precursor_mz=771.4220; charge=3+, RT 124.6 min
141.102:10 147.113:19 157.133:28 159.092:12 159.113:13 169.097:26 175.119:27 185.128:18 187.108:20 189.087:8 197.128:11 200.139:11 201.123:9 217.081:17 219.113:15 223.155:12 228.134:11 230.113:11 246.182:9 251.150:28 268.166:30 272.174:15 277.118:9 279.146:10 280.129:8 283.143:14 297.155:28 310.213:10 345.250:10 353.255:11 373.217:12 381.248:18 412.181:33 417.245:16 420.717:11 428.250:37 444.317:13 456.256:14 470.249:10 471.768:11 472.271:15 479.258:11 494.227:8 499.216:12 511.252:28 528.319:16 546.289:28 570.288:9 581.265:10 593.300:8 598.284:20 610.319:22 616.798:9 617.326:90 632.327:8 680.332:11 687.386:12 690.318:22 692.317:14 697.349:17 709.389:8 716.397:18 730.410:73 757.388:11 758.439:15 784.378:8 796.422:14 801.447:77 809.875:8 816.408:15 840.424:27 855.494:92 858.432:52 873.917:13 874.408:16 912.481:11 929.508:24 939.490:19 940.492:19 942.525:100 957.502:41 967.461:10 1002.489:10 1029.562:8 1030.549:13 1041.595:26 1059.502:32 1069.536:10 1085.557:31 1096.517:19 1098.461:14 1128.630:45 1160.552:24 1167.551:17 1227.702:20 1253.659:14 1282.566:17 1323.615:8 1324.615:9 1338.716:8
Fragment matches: {"y1 +K": 147.113, "y2 +V": 246.182, "y3 +V": 345.250, "y4 +V": 444.317, "y7 +ANE": 758.439, "y8 +P": 855.494, "y8++": 428.250, "y9 +S": 942.525, "y9++": 471.768, "y10 +V": 1041.595, "y11 +S": 1128.630, "y12 +V": 1227.702, "b2 +AP": 169.097, "b3 +V": 268.166, "b4 +I": 381.248, "b5 +F": 528.319, "b7 +DN": 757.388, "b8 +T": 858.432, "b9 +V": 957.502, "b10 +Q": 1085.557, "y13-NH3": 1338.716, "b8-H2O": 840.424, "b9-H2O": 939.490, "b12-H2O": 1253.659, "a2": 141.102, "a4": 353.255, "a9": 929.508, "internal PAN": 283.143, "internal PVI": 310.213, "internal PANE": 412.181, "internal PANEV": 511.252, "internal PANEVV": 610.319, "b9-H2O isotope": 940.492}
Suggested sequence: APVIFDNTVQVSVSPANEVVVK, 0.99
Modified residues: none; Calculated mass: 2311.2424 Da; Mass error: +0.8 ppm; Intensity explained: 43%; Bond coverage: 17 of 21; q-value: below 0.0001; Organism: Bdellovibrio bacteriovorus; Precursor neutral mass: 2311.244 Da; Order not fixed by the main ion series: A1-P2, D6-N7, A16-E18

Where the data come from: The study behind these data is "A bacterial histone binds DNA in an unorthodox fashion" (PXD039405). Conditions of this sample: organism: Bdellovibrio bacteriovorus; material: cells; extract: whole cell extract; method: Q Exactive, HCD, 120 min gradient. For digestion, trypsin was used. Fragmentation was done with HCD.